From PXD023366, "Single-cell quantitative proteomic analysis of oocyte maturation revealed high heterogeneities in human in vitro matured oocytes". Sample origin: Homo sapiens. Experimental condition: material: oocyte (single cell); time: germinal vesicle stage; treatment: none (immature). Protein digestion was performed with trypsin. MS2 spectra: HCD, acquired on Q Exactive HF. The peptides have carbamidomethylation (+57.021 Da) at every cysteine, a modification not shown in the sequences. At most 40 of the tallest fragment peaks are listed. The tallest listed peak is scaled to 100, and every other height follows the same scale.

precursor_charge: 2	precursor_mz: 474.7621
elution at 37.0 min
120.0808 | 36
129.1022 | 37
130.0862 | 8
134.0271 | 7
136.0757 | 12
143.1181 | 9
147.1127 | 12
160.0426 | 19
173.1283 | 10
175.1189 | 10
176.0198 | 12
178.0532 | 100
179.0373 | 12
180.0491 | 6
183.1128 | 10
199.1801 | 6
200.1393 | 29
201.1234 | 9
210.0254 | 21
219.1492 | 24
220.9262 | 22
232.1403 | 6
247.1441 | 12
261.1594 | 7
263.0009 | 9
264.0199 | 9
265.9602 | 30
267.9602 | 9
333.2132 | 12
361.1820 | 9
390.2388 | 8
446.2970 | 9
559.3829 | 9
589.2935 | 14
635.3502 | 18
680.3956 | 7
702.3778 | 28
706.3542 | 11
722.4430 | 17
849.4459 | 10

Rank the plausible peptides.
  VFLLDEGR | almost certain, 99%

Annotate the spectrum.
120.0808: imm(F); 175.1189: y1; 219.1492: a2; 232.1403: y2; 247.1441: b2; 361.1820: y3; 589.2935: y5; 702.3778: y6; 849.4459: y7

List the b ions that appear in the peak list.
b2.

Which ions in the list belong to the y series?
y1, y2, y3, y5, y6 and y7.

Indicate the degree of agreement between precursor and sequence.
m/z (calc) = 474.7611; error = +2.1 ppm.

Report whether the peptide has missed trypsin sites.
None.